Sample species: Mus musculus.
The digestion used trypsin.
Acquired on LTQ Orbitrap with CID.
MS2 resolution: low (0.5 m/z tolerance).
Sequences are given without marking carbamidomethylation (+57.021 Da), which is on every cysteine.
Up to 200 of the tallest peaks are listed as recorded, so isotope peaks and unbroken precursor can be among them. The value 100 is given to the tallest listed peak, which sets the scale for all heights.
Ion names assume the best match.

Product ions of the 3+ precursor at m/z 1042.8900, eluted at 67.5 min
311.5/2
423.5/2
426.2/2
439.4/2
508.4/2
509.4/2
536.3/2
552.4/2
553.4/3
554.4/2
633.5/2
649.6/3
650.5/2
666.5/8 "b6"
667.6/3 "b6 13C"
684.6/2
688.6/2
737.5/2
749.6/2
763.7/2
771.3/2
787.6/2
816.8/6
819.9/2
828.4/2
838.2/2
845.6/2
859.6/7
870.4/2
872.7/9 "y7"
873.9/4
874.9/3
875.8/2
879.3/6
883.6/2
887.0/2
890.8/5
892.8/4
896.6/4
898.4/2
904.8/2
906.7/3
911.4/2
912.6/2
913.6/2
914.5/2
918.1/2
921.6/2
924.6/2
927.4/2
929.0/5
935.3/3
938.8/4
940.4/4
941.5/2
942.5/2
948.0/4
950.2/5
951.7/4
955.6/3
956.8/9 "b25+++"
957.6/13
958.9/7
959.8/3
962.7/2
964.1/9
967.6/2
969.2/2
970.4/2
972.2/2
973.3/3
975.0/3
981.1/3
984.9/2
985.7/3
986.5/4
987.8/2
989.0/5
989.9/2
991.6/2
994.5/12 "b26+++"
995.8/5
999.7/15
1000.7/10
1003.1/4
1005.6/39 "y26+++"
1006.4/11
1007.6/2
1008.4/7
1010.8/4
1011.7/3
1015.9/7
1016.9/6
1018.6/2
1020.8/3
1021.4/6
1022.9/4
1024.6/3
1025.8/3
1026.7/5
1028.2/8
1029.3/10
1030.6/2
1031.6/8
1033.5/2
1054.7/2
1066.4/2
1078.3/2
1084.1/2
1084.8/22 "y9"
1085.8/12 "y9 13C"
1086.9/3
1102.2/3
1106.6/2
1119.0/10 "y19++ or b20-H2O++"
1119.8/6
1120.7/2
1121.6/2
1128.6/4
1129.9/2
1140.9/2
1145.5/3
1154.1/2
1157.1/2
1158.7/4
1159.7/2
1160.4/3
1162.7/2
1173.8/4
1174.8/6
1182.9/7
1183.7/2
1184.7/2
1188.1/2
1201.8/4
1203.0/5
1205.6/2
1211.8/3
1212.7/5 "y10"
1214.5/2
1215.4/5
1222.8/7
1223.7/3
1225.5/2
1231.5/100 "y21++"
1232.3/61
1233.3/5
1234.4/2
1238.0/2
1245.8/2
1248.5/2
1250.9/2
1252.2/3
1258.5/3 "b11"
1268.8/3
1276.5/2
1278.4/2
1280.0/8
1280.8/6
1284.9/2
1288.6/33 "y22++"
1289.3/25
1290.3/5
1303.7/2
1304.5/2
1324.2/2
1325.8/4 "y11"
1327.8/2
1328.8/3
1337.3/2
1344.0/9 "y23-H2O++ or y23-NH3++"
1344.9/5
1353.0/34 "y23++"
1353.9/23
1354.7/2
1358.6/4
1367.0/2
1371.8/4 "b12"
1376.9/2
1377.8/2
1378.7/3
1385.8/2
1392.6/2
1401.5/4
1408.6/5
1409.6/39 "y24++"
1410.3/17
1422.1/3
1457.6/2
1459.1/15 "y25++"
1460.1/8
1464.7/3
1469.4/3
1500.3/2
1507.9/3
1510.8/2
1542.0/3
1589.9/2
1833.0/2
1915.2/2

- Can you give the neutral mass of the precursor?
  The m/z less the proton mass (1.00728), all multiplied by 3, is 3125.648 Da.

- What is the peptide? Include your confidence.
  IPVIENPQYFGITNSQLKPDTFVQHIK, probability 99%